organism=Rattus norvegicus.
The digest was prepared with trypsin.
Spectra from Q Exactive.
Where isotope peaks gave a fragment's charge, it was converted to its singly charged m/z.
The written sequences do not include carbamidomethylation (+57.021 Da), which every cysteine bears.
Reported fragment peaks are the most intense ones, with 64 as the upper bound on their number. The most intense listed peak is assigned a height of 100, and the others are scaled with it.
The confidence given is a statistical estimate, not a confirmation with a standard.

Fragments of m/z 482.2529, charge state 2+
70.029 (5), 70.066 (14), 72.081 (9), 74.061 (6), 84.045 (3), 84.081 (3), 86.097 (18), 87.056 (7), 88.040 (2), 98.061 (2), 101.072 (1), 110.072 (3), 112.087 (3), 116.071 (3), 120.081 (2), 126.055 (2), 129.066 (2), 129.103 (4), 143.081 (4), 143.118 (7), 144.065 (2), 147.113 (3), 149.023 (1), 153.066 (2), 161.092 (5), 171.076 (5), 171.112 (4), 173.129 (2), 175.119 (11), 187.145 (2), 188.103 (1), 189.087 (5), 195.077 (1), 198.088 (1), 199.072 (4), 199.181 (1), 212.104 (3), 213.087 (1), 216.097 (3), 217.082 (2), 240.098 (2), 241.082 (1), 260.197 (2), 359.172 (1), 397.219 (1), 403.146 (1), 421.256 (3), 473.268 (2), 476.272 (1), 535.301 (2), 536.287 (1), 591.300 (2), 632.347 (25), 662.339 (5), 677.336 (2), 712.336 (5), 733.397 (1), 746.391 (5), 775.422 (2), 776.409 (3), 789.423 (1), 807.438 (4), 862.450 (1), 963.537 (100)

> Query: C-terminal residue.
Lysine (K)

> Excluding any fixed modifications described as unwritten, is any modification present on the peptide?
No reportable modification.

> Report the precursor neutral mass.
M = (m/z − 1.00728) × 2 = 962.491 Da.

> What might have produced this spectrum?
TSLADDTLK
Est. probability: 0.99

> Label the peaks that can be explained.
86.097 Imm-L/I
74.061 a1
161.092 a2
171.076 b2-H2O
189.087 b2
662.339 y6
129.103 y1-H2O
84.081 Imm-K-NH3
147.113 y1
88.040 Imm-D
775.422 y7
591.300 y5
260.197 y2
862.450 y8
476.272 y4